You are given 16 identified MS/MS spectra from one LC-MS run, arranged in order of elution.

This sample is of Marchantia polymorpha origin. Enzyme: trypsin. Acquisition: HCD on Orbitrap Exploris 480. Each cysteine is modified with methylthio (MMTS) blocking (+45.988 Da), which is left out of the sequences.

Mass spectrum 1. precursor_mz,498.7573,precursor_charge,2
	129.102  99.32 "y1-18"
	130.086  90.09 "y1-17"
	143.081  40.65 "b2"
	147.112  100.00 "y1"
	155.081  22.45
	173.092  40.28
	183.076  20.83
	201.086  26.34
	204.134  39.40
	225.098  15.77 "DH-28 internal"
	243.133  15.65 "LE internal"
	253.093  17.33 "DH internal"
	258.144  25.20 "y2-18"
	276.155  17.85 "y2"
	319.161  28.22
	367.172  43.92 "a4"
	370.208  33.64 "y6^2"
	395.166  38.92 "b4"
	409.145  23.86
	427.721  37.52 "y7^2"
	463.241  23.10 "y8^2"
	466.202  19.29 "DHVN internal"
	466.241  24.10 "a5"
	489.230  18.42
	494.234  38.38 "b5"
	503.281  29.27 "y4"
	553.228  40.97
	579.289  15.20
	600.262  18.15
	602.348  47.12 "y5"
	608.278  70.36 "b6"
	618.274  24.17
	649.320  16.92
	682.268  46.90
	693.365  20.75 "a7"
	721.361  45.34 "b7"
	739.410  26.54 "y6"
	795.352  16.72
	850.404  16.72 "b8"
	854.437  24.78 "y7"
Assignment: AADHVNLEK, 99%
Theoretical neutral mass: 995.5036 Da; Explained intensity: 71%; Order not fixed by the main ion series: none

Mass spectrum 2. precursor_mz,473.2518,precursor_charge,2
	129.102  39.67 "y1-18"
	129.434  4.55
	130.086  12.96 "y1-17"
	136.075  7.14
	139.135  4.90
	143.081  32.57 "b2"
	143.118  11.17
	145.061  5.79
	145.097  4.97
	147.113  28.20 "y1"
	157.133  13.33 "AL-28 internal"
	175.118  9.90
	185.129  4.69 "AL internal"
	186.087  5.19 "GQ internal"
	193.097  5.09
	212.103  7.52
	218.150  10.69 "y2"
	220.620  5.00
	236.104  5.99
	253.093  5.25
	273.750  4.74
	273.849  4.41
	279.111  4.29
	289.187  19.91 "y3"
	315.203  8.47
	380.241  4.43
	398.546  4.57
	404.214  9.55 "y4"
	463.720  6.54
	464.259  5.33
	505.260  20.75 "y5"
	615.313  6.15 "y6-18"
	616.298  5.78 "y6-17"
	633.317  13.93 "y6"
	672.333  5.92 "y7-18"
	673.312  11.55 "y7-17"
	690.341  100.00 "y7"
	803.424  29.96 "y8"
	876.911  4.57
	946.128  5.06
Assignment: AALGQTDAAK, 99%
Theoretical neutral mass: 944.4927 Da; Explained intensity: 74%; Order not fixed by the main ion series: none

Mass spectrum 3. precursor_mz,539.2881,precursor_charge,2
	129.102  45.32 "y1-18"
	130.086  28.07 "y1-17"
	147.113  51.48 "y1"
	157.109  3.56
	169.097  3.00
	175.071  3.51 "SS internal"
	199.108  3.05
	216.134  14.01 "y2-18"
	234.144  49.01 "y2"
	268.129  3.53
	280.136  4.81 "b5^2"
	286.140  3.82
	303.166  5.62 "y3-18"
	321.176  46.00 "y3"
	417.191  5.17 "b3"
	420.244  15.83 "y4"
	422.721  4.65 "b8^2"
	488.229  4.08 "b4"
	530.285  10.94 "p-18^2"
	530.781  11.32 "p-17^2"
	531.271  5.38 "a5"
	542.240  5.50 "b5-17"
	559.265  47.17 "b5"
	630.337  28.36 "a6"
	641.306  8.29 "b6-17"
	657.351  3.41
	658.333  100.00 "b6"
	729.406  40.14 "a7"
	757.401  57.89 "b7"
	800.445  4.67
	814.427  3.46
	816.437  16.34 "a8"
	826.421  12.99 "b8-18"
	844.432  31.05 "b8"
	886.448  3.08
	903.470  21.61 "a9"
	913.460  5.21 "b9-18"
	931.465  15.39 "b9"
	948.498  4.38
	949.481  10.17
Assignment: RMEAAVVSSK, 99%
Theoretical neutral mass: 1076.5648 Da; Explained intensity: 94%; Order not fixed by the main ion series: R1-E3

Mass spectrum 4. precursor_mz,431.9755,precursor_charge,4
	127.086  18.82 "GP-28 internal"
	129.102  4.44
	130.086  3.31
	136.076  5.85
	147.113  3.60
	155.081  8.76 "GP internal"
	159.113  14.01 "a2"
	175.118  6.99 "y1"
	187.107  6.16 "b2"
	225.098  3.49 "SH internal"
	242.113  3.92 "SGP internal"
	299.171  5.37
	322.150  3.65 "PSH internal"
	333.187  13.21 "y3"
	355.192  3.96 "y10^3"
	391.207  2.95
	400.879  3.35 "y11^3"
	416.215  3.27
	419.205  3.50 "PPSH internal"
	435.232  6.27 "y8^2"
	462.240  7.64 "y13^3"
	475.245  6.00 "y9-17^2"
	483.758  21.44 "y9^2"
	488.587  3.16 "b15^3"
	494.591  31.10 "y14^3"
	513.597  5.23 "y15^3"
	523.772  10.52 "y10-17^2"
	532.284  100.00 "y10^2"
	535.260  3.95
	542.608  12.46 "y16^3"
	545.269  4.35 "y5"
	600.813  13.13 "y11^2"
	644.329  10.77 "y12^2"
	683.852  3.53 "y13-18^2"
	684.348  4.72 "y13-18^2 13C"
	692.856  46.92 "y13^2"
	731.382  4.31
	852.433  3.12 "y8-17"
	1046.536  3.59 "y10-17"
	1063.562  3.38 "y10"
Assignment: VSGPPSHPPPARPDASR, 99%
Theoretical neutral mass: 1723.8754 Da; Explained intensity: 91%; Protein's organism: Marchantia polymorpha; Order not fixed by the main ion series: P10-R12, P13-D14

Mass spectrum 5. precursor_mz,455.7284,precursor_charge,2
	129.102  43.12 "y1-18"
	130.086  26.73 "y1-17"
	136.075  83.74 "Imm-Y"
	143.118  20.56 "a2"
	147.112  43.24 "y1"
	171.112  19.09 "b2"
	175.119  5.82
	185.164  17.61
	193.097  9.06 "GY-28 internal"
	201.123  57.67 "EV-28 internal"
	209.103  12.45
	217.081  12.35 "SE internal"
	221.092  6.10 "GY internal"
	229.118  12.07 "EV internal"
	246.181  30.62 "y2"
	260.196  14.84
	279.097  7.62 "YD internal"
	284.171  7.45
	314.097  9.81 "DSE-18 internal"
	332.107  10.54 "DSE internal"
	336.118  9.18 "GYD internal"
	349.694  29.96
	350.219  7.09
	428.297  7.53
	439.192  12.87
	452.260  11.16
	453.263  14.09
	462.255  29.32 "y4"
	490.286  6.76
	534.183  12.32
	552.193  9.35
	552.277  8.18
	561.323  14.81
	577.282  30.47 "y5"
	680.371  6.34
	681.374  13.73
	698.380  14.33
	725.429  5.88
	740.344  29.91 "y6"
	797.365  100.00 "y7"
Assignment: LGYDSEVK, 99%
Theoretical neutral mass: 909.4444 Da; Explained intensity: 72%; Protein's organism: Marchantia polymorpha; Order not fixed by the main ion series: S5-E6

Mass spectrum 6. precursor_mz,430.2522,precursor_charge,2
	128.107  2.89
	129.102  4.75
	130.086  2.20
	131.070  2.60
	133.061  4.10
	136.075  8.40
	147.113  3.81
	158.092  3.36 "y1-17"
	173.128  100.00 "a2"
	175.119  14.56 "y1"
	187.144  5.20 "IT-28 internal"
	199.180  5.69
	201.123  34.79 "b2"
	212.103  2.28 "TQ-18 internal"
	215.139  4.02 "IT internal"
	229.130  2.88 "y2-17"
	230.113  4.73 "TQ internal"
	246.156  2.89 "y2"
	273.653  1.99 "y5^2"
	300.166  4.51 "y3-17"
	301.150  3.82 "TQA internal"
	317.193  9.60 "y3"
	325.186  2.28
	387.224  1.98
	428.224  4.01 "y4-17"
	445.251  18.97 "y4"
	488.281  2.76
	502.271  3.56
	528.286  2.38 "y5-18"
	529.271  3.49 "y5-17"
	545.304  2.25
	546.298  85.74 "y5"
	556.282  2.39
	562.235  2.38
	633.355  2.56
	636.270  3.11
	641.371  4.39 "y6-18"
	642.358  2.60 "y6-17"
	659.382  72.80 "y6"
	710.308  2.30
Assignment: SLITQAAR, 99%
Theoretical neutral mass: 858.4923 Da; Explained intensity: 87%; Order not fixed by the main ion series: S1-L2

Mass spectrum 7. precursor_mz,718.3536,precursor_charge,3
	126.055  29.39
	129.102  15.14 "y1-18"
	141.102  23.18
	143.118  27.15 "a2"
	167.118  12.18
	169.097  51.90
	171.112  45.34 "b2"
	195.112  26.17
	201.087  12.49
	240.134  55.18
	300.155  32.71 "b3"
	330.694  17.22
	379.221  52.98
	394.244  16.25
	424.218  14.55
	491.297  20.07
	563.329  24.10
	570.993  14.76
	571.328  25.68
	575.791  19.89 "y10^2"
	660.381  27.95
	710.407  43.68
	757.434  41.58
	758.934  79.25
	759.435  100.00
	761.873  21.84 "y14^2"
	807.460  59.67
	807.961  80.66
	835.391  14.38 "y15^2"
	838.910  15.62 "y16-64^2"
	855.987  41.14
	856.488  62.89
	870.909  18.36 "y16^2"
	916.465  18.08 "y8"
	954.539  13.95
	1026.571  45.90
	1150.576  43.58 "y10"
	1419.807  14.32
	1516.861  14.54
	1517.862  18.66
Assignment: VAELAM(+15.99)GSVEPHGVNRPDMK, 90%
Theoretical neutral mass: 2152.0405 Da; Explained intensity: 21%; Order not fixed by the main ion series: V1-A2, G7-E10, P11-H12, G13-K20
Apparently also in the isolation window: TTPAAPPPPPAKPATPPPPPPR (3+), giving y5 (563.329) | y6 (660.381) | y7 (757.434) | y10 (1026.571) | y14 (1419.807) | y15 (1516.861)

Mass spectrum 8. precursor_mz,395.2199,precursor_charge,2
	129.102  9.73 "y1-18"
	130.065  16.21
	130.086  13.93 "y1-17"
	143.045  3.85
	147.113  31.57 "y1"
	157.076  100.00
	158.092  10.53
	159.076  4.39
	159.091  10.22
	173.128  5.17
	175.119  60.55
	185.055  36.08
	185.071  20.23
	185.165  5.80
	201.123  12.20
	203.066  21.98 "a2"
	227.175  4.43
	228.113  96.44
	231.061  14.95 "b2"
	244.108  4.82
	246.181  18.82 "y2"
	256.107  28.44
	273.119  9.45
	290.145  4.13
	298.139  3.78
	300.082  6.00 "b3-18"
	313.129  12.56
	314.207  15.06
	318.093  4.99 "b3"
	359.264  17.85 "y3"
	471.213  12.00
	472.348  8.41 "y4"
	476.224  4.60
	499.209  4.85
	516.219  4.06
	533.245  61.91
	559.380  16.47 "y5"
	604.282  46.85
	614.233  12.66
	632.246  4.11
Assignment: DDSILVK, 99%
Theoretical neutral mass: 788.4280 Da; Explained intensity: 21%; Protein's organism: Marchantia polymorpha; Order not fixed by the main ion series: none

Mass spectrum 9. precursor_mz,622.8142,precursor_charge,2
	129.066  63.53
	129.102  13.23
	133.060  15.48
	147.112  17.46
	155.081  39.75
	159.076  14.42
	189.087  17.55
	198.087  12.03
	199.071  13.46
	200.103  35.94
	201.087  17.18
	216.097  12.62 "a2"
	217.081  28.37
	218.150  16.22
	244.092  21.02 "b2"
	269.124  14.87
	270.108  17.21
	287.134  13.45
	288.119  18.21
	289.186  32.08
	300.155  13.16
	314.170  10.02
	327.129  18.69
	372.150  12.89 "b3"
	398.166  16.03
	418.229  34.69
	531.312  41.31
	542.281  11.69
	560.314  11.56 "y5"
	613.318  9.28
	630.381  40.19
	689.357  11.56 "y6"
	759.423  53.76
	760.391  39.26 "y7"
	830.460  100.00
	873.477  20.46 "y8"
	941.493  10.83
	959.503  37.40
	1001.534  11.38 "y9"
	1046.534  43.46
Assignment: DQQIAELSGQR, 90%
Theoretical neutral mass: 1243.6157 Da; Explained intensity: 14%; Protein's organism: Marchantia polymorpha; Order not fixed by the main ion series: D1-Q2, L7-R11

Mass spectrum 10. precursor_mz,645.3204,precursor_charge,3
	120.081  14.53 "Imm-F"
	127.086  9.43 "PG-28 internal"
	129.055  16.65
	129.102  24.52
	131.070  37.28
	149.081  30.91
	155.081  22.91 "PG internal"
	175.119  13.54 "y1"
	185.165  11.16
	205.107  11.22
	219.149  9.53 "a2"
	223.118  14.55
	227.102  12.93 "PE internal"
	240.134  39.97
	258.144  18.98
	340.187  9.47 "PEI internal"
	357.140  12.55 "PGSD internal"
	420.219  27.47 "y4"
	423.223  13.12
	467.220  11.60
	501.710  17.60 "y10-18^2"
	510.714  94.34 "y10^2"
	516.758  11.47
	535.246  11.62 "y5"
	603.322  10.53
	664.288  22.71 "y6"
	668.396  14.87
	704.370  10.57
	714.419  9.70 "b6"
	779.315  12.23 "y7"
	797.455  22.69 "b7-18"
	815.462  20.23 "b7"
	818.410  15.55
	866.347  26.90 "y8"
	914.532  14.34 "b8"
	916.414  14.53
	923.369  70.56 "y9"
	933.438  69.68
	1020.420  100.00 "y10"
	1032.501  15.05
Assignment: FVKPEITVPGSDEDTGSR, 99%
Theoretical neutral mass: 1932.9429 Da; Explained intensity: 59%; Order not fixed by the main ion series: F1-I6, T15-S17

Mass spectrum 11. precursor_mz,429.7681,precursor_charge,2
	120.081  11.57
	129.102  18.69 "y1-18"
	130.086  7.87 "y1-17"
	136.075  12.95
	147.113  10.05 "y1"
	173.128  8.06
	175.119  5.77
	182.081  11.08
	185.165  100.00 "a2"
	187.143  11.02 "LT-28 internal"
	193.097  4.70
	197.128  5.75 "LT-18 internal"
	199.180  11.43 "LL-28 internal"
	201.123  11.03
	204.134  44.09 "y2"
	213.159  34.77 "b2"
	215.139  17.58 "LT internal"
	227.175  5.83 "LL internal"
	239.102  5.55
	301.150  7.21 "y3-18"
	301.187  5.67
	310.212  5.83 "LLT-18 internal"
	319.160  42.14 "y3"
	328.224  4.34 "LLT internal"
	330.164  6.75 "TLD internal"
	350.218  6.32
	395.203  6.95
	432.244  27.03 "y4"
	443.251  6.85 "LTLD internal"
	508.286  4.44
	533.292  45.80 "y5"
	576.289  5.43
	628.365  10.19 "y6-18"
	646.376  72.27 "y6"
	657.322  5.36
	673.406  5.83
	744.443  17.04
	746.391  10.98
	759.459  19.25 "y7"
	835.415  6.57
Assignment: VLLTLDGK, 99%
Theoretical neutral mass: 857.5222 Da; Explained intensity: 78%; Order not fixed by the main ion series: none

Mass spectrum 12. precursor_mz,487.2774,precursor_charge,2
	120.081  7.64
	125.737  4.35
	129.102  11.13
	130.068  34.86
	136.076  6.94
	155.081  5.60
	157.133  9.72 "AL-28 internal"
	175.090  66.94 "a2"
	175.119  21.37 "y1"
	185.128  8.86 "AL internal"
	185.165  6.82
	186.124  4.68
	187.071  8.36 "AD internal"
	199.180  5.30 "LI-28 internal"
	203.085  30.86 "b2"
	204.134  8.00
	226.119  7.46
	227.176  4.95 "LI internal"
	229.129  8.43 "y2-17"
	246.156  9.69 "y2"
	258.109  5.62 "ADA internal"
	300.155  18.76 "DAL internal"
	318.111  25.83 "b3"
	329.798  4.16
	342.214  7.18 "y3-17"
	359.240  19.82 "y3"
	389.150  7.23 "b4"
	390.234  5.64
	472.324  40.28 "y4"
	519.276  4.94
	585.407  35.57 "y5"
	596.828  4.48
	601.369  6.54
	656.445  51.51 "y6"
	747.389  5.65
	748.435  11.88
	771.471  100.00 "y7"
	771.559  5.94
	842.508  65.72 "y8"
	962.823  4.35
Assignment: MADALIIAR, 99%
Theoretical neutral mass: 972.5426 Da; Explained intensity: 79%; Order not fixed by the main ion series: none

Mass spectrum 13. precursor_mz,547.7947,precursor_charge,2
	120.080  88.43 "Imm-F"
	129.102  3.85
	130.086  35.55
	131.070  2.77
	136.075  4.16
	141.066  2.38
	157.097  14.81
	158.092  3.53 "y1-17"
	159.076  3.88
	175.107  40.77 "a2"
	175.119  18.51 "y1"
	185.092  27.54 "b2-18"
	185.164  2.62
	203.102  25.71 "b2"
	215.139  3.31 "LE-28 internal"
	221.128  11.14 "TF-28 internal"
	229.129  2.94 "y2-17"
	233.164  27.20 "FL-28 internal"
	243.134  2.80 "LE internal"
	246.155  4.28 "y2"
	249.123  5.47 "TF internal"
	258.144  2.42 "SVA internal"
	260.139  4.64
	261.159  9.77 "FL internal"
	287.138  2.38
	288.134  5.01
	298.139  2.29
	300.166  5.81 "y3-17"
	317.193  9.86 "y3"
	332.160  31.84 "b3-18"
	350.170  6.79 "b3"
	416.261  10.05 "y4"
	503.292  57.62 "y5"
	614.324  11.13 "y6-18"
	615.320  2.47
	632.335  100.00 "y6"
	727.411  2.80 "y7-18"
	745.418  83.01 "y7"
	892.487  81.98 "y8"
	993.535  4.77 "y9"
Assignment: TTFLESVAAR, 99%
Theoretical neutral mass: 1093.5768 Da; Explained intensity: 89%; Protein's organism: Marchantia polymorpha; Order not fixed by the main ion series: none

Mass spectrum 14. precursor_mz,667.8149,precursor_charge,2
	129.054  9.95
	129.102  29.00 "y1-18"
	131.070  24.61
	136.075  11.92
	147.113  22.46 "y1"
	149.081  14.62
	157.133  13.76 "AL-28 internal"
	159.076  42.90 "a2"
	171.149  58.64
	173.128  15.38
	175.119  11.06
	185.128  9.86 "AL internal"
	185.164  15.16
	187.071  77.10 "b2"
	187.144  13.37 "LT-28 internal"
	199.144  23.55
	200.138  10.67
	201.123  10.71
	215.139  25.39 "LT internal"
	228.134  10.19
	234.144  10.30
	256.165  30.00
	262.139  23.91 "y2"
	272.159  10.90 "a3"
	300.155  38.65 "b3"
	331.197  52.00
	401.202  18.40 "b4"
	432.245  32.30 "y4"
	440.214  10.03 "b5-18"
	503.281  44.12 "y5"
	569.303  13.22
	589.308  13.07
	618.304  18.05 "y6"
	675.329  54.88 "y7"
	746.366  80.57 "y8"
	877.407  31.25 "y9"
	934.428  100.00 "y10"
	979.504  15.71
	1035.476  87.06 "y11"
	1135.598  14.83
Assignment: DALTGMAGDAGLDK, 99%
Theoretical neutral mass: 1333.6184 Da; Explained intensity: 68%; Order not fixed by the main ion series: D1-A2, G11-L12
Apparently also in the isolation window: VVGVALDYSVPSK (2+), giving b2 (199.144) | y2 (234.144) | b3 (256.165) | y3 (331.197) | y9 (979.504) | y11 (1135.598)

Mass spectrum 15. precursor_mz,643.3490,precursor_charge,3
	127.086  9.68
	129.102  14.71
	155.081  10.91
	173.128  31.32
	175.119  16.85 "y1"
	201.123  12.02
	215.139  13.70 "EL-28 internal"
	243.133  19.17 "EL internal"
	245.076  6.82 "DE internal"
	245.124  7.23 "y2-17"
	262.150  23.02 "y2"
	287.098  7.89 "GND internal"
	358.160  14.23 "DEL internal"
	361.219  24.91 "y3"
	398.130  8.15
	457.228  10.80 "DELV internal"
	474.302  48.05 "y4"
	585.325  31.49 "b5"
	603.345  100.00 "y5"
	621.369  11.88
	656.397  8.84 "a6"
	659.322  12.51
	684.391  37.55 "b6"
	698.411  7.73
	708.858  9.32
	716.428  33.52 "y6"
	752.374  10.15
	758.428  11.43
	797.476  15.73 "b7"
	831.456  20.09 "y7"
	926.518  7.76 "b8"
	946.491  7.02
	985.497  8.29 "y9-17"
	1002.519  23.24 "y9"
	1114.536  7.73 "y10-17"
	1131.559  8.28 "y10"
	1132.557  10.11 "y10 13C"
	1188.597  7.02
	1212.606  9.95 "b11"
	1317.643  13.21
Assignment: VKDELVLEGNDIELVSR, 98%
Theoretical neutral mass: 1927.0262 Da; Explained intensity: 74%; Protein's organism: Marchantia polymorpha; Order not fixed by the main ion series: V1-L5, G9-N10

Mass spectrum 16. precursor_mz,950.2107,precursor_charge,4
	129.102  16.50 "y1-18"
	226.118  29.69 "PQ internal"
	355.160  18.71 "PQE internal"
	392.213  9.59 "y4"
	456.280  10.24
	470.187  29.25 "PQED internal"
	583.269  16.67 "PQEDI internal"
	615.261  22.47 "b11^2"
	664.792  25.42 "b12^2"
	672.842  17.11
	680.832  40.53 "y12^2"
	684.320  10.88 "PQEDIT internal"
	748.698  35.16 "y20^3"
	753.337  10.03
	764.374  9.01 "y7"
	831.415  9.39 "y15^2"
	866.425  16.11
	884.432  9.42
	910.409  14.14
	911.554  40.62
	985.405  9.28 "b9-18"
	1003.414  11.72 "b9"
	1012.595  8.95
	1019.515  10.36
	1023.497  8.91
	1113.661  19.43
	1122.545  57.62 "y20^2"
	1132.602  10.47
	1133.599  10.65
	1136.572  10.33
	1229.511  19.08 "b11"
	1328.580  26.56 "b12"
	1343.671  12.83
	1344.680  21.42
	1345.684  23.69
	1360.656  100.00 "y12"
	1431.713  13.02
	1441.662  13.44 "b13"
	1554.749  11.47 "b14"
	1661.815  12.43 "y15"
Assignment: ETSTPEDKDPEVILPQEDITSIPQEEIKEDASSK, 90%
Theoretical neutral mass: 3796.8266 Da; Explained intensity: 67%; Protein's organism: Marchantia polymorpha; Order not fixed by the main ion series: E1-D9, P10-E11, P15-I19, T20-I22, P23-I27, K28-D30, A31-K34